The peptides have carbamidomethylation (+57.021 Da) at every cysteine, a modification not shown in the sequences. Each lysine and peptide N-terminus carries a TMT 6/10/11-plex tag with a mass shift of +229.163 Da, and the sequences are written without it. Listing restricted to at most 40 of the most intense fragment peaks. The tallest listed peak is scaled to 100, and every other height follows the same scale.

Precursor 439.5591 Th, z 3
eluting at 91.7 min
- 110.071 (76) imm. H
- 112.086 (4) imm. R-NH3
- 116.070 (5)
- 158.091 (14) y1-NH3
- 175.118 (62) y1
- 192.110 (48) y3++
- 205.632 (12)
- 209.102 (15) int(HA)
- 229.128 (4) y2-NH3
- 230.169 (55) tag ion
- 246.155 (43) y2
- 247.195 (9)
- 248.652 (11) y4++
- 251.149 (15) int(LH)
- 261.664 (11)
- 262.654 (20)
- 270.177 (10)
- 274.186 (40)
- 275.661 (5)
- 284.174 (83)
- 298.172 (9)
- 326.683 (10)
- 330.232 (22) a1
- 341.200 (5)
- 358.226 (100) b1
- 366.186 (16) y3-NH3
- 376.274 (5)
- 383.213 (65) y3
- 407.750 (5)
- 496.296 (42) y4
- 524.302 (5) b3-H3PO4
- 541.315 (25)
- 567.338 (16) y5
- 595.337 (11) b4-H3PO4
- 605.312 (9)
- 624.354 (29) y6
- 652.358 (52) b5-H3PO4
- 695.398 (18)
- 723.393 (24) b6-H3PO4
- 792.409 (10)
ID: QPS(ph)AGALHAR
Match probability: 99%
Lower-ranked matches: -
Modified residues: phosphorylation on S3
Error: -3.5 ppm
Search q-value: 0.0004
From protein: RING-type domain-containing protein (CHLRE_15g639504v5, A0A2K3CWU2)
Protein's organism: Chlamydomonas reinhardtii
Residues whose order the peaks leave open: P2-A4

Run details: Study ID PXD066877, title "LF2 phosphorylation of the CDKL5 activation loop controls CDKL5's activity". Sample organism: Chlamydomonas reinhardtii. Digestion protease: trypsin. Ion dissociation was performed by HCD.